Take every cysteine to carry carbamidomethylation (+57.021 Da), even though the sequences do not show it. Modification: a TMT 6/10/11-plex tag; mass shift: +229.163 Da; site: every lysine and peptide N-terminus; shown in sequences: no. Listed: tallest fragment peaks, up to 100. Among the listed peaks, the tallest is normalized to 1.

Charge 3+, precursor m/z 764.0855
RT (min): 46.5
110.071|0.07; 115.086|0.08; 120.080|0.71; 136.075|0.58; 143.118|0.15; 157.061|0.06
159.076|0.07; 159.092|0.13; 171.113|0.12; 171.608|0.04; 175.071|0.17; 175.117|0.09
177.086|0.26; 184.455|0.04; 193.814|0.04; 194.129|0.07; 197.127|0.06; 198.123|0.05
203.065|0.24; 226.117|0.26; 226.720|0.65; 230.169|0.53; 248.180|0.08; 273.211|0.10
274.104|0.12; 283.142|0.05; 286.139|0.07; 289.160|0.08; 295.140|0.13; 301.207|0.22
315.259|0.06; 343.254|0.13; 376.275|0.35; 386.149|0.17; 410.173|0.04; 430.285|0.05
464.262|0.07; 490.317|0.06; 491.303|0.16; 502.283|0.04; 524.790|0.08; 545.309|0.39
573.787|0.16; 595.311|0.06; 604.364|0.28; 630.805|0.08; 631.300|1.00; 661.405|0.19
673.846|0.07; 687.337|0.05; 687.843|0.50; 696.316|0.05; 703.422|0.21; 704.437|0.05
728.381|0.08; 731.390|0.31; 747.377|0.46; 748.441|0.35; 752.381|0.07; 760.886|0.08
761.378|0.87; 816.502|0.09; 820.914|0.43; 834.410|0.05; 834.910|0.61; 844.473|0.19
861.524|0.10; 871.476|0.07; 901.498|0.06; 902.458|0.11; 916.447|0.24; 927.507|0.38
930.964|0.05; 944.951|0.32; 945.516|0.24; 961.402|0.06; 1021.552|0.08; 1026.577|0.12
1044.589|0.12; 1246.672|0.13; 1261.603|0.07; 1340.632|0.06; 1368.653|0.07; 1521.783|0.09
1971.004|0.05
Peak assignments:
159.092  Imm-W
230.169  tag ion
286.139  int GID
315.259  a1
343.254  b1
376.275  y1
386.149  int PQC
430.285  b2
491.303  y2
502.283  y7-H2O²⁺
545.309  b3
661.405  y4
731.390  b4
748.441  y5
844.473  b5
861.524  y6
927.507  b6-H2O
945.516  b6
1021.552  y7
1026.577  b7-H2O
1044.589  b7
1246.672  y9
Shortlist:
#1 LSDWITVPQCISGIDK - 0.99
PTMs: only the fixed ones; Theoretical neutral mass: 2289.2444 Da; Precursor mass error: -4.3 ppm; Matched intensity: 27%; Protein match: Auxin-responsive GH3 family protein (AXX17_At5g12790, A0A178U786); Measured neutral mass: 2289.235 Da; Stretches of unproven order: P8-Q9, G13-I14

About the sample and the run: Source species: Arabidopsis thaliana. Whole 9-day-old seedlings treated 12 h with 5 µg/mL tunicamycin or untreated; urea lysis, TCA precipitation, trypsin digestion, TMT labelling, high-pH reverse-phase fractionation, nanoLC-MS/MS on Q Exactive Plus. Experimental condition: material: whole seedlings. Digested with trypsin. Fragmentation mode: HCD.